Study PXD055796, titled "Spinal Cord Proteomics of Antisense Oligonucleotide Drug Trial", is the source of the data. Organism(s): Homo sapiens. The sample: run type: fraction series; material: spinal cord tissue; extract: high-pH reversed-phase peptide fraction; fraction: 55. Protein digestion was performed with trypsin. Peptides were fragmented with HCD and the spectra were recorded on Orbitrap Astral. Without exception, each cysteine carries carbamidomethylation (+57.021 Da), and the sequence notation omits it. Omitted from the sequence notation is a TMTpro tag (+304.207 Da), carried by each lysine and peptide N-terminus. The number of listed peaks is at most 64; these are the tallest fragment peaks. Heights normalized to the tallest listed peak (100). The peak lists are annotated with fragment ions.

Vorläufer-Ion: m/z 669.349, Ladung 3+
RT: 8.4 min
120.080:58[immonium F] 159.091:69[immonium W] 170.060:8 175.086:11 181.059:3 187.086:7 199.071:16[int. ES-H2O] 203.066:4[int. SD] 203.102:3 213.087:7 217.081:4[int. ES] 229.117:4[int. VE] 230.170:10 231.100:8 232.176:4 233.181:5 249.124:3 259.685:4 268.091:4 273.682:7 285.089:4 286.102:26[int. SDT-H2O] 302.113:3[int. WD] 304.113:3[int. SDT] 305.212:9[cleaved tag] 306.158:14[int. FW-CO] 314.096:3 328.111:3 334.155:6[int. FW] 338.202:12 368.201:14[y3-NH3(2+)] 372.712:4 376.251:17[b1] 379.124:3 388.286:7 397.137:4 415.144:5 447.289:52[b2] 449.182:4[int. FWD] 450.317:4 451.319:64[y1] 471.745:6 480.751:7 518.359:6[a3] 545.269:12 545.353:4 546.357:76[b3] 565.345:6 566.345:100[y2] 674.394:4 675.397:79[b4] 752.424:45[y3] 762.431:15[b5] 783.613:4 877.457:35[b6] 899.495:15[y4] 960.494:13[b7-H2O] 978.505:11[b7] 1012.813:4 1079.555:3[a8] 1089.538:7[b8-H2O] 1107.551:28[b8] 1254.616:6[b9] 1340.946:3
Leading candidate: AAVESDTEFWDK
Conf.: 99%
Elemental formula: C78[13C]14H138N16[15N]4O29
Monoisotopic mass: 2005.0290 Da
Matched intensity: 81%
Bond coverage: 11 of 11
From protein: PEX5-related protein (PEX5L, Q8IYB4)
Protein positions: 271-282
Taxon: Homo sapiens
Measured neutral mass: 2005.025 Da
Order not shown by the fragments: none